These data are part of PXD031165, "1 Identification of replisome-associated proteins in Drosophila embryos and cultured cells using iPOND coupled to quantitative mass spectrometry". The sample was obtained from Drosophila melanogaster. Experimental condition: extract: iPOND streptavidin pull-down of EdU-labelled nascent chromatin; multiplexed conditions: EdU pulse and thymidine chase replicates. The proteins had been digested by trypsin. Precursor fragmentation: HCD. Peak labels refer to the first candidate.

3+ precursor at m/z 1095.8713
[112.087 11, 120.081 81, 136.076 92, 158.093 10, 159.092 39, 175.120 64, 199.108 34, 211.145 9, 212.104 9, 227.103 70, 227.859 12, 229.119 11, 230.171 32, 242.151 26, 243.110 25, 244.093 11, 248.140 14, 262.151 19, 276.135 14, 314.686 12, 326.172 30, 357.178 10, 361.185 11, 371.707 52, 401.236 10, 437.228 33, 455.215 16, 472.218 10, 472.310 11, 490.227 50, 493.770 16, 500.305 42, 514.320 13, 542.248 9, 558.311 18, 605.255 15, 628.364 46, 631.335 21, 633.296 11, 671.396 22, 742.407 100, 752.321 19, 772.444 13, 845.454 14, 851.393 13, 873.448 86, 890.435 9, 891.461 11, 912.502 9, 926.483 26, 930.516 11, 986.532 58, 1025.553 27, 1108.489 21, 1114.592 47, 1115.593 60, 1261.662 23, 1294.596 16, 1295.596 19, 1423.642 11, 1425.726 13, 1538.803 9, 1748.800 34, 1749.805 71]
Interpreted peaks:
immonium R-NH3 112.087
immonium F 120.081
immonium Y 136.076
y1-NH3 158.093
y1 175.120
internal PE-CO 199.108
internal IP 211.145
internal PE 227.103
internal EV 229.119
tag ion 230.171
internal LQ 242.151
internal QN 243.110
internal QF-CO 248.140
internal QF 276.135
internal PEV 326.172
internal VEQ 357.178
y3 361.185
b2 401.236
internal PEVE 455.215
y4-H2O 472.218
a3 472.310
y4 490.227
b3 500.305
internal PEVES 542.248
y5 605.255
b4 628.364
b5 742.407
y6 752.321
a6 845.454
y7 851.393
b6 873.448
b7 986.532
y9 1108.489
b8 1114.592
b8 13C 1115.593
b9 1261.662
y11 1294.596
y11 13C 1295.596
y12 1423.642
y15 1748.800
y15 13C 1749.805
Proposed sequence: [TMT6plex]-NGVQNMLQFYIPEVESVEQVFDEADR
Assignment confidence: 99%
Competing matches: -
Mods: a TMT 6/10/11-plex tag on the N-terminus | Formula: C142[13C]4H222N35[15N]O48S | Monoisotopic mass: 3284.5862 Da | Error: +1.8 ppm | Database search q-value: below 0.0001